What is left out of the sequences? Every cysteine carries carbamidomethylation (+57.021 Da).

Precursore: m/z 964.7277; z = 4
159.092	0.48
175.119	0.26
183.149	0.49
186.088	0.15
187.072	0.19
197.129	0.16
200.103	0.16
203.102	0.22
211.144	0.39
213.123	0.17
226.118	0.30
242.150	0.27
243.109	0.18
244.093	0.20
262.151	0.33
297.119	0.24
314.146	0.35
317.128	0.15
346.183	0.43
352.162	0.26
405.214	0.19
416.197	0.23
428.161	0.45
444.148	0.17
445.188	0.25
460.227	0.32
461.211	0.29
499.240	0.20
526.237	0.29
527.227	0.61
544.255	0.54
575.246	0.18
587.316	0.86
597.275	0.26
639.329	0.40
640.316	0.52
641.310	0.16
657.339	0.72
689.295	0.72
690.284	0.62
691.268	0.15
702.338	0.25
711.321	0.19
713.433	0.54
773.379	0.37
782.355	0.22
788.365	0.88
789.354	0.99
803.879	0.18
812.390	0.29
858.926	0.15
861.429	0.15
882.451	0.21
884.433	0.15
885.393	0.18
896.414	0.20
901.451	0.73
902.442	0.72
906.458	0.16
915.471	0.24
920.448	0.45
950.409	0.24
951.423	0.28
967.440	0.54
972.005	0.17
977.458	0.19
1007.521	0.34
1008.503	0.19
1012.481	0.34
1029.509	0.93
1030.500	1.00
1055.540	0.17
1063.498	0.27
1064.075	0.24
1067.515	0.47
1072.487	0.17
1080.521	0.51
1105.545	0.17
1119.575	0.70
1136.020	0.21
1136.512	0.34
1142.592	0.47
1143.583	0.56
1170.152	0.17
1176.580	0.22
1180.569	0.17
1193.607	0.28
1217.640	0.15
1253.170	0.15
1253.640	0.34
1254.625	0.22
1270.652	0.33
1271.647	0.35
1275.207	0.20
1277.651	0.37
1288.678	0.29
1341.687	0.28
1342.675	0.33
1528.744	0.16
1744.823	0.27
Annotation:
  175.119 y1
  346.183 y3
  460.227 y4
  689.295 y6
  788.365 y7
  901.451 y8
  1029.509 y9
  1142.592 y10
  1270.652 y11
  1341.687 y12
  243.109 b2
  314.146 b3
  445.188 b4
  544.255 b5
  657.339 b6
  882.451 b8
  1012.481 y9-17
  1143.583 y21-17^2
  297.119 b3-17
  428.161 b4-17
  527.227 b5-17
  639.329 b6-18
  640.316 b6-17
  317.128 int NAM
  416.197 int NAMV
  526.237 int PQWN
  597.275 int PQWNA
  711.321 int PQWNAN
  159.092 imm. W
  1271.647 y11 M+1
Putative IDs: {"QNAMVLPQWNANANAILYVTDGEAQIQIVNDNGNR picked at isotope +1": "45%", "QNAMVLPQWNANANAILYVTDGEAQ(deam)IQIVNDNGNR": "25%"}
Observed mass: 3854.882 Da (M+1 peak)

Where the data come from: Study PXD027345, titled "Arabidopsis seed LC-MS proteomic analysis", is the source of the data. Source species: Arabidopsis thaliana. Freeze-dried seeds extracted in Tris/sucrose/KCl/MgCl2 buffer with cycloheximide and chloramphenicol; chloroform/methanol precipitation; tryptic digest; Oasis HLB SPE cleanup; nanoAcquity 2-D UPLC coupled to Q Exactive HF. Conditions of this sample: strain: Columbia-0; material: germinating seeds; genotype: wild type; extract: total protein, chloroform/methanol precipitation, tryptic digest. The digest was prepared with trypsin. The fragmentation method was HCD, and the measurements were made on Q Exactive HF.